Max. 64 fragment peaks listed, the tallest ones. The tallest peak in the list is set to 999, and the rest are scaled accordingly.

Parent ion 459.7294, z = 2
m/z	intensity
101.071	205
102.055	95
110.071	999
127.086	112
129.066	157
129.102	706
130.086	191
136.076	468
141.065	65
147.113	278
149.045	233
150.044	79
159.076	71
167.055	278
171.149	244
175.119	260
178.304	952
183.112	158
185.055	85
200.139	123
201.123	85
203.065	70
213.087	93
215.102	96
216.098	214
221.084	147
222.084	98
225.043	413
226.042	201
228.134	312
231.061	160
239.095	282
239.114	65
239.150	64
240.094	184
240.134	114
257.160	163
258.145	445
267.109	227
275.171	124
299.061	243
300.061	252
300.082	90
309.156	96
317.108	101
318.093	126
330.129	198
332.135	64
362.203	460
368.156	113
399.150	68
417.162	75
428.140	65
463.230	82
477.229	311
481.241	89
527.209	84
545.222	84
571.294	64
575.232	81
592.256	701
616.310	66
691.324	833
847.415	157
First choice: AGVVDDSQK (0.99)
Formula: C37H63N11O16 | Monoisotopic mass: 917.4454 Da | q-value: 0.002 | Residues whose order the peaks leave open: none
Fragment ions: 147.113 [y_1], 275.171 [y_2], 362.203 [y_3], 477.229 [y_4], 592.256 [y_5], 691.324 [y_6], 847.415 [y_8], 129.066 [b_2], 228.134 [b_3], 129.102 [y_1-H2O], 130.086 [y_1-NH3], 257.160 [y_2-H2O], 258.145 [y_2-NH3], 575.232 [y_5-NH3], 101.071 [a_2], 200.139 [a_3], 300.082 [int(DDS-H2O)], 318.093 [int(DDS)], 330.129 [int(VDD)], 417.162 [int(VDDS)]

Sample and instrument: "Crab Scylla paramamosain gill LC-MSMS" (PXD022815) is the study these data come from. Organism(s): Scylla paramamosain. Digestion of the proteins employed trypsin. Instrument: Orbitrap Fusion Lumos (fragmentation by HCD).